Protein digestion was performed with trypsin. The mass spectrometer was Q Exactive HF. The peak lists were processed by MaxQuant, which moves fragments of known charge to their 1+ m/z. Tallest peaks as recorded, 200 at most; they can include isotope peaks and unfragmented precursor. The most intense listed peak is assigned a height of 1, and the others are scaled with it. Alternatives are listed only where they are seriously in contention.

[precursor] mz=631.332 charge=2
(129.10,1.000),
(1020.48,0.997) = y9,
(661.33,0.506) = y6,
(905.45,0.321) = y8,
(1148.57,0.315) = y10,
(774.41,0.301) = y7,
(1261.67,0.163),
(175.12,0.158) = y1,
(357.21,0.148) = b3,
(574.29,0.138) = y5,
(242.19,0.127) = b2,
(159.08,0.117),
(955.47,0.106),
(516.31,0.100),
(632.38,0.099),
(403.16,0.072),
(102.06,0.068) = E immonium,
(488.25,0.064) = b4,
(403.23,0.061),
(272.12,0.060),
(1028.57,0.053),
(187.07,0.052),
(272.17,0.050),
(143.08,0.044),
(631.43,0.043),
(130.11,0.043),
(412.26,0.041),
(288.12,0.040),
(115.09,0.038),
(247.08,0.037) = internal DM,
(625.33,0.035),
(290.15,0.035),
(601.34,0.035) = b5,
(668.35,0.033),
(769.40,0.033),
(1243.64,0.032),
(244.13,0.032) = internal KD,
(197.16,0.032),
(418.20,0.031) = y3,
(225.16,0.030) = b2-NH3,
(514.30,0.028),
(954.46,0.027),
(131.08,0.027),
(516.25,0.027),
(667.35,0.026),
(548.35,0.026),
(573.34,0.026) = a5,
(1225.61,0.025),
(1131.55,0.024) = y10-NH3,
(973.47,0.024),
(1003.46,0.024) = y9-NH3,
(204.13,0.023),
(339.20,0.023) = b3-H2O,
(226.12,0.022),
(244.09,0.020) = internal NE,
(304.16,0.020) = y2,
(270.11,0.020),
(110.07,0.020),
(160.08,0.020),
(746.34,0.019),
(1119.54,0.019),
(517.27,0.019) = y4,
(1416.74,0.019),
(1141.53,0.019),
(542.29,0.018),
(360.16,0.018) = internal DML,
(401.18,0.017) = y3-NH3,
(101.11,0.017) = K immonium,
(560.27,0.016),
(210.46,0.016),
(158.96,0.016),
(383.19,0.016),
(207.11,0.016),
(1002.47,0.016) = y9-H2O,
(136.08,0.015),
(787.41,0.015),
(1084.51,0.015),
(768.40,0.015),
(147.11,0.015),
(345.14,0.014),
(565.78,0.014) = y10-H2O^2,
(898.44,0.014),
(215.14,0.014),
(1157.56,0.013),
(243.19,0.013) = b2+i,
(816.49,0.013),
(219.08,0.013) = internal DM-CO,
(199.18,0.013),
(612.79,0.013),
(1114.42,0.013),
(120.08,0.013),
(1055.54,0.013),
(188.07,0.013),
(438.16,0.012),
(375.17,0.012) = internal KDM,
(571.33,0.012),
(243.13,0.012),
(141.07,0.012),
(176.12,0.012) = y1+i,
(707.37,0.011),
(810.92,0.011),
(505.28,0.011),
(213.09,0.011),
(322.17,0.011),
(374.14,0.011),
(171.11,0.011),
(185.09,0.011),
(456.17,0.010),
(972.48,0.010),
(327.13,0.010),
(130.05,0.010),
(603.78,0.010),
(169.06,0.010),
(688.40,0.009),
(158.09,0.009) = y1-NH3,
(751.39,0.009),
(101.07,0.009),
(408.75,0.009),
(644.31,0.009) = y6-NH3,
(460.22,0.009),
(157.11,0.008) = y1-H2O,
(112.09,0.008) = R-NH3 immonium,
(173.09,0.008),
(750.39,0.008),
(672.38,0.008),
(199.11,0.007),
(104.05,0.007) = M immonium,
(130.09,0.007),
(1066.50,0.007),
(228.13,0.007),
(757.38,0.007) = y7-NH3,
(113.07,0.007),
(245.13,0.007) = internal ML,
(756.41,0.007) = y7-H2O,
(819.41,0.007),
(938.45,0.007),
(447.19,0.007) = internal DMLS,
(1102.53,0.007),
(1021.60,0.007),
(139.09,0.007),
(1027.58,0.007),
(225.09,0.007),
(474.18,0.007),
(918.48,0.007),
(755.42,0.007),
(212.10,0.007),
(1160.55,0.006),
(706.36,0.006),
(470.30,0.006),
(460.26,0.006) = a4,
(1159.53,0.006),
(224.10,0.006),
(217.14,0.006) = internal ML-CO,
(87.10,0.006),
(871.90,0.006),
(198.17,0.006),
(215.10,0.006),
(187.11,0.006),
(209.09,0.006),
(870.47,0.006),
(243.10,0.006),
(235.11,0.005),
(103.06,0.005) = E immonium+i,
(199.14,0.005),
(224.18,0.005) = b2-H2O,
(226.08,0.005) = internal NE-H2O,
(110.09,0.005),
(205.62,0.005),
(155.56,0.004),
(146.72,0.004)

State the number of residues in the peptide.
Residue count: 11.

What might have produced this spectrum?
LKDMLSGVNER, secure

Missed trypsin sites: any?
1: after K2.